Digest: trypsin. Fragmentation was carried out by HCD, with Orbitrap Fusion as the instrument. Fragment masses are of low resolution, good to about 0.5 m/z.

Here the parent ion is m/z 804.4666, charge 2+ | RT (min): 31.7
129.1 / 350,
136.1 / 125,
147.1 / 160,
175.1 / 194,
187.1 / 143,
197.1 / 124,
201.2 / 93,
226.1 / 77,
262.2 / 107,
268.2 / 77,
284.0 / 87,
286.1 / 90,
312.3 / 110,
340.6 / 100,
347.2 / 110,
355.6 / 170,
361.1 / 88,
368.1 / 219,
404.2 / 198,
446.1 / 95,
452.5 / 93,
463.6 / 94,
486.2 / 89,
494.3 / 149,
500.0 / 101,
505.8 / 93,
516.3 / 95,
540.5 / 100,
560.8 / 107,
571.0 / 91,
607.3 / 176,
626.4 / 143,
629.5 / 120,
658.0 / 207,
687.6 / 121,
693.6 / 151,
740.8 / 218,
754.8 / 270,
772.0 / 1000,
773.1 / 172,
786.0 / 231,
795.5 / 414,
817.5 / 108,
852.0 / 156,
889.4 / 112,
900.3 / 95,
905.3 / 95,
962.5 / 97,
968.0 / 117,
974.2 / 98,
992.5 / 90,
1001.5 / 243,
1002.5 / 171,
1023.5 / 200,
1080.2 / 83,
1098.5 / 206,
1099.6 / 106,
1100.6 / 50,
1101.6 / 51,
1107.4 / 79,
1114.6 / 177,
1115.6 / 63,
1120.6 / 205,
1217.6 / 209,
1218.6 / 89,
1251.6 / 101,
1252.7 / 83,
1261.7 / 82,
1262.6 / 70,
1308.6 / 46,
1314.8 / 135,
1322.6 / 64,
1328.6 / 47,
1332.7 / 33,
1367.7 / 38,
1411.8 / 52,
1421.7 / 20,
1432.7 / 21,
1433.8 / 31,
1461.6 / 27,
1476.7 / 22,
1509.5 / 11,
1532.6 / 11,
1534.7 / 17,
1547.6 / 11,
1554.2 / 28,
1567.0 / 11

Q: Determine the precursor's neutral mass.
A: The m/z less the proton mass (1.00728), all multiplied by 2, is 1606.919 Da.

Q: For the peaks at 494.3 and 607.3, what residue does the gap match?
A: Observed difference: 113.0. Matching residue: leucine or isoleucine (L/I). Residue mass: 113.1.

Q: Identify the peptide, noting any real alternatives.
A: VSVAHLLAARQDLSK, 99%

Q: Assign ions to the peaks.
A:
  129.1 y(1)-H2O
  147.1 y(1)
  187.1 b(2)
  268.2 b(3)-H2O
  286.1 b(3)
  347.2 y(3)
  494.3 b(5)
  607.3 b(6)
  626.4 y(11)^2
  795.5 precursor-H2O^2
  817.5 y(7)
  1001.5 y(9)
  1002.5 y(9) 13C
  1114.6 y(10)
  1115.6 y(10) 13C
  1251.6 y(11)
  1252.7 y(11) 13C
  1261.7 b(12)
  1262.6 b(12) 13C
  1421.7 y(13)
  1433.8 a(14)